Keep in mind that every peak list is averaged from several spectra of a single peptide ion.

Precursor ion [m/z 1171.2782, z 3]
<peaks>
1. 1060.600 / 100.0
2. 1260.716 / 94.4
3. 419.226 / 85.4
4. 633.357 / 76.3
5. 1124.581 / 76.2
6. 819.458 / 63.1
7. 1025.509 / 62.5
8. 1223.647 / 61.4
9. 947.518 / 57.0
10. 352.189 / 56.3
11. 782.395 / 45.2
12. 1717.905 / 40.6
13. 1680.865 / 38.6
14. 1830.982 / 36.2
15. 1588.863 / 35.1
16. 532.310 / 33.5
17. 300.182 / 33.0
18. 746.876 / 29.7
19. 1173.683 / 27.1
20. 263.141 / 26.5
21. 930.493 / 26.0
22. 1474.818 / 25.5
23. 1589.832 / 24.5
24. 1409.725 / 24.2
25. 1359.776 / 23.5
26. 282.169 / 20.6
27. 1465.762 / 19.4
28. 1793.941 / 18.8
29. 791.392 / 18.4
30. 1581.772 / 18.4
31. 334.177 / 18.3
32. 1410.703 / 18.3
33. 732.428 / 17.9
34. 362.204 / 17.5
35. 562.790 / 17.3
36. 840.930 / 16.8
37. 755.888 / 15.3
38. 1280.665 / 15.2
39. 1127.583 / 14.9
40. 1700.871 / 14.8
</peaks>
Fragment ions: 362.204 y4; 419.226 y5; 532.310 y6; 633.357 y7; 732.428 y8; 819.458 y9; 947.518 y10; 1060.600 y11; 1173.683 y12; 1260.716 y13; 1359.776 y14; 1474.818 y15; 1589.832 y16; 1025.509 b10; 1124.581 b11; 562.790 b11++; 1223.647 b12; 1280.665 b13; 1409.725 b14; 755.888 b15++; 1581.772 b16; 791.392 b16++; 1680.865 b17; 840.930 b17++; 1793.941 b18; 930.493 y10-NH3; 1700.871 y17-H2O; 1588.863 y32-H2O++; 746.876 b15-H2O++; 782.395 b16-H2O++
Candidate: GIM[Oxidation]LDHATGIVVGETAVIEN[Deamidated]DVSILQSVTLGGTGK [99%]
Mods: oxidation on M3 and deamidation on N20
Molecular formula: C151H255N39O54S
Calculated mass: 3510.8127 Da
Intensity explained: 81%
Bonds covered: 22 of 34
Organism: Escherichia coli
Order not fixed by the main ion series: G1-I10, G32-K35

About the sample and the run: Sample source (organism): Escherichia coli. How were the ions fragmented? By HCD.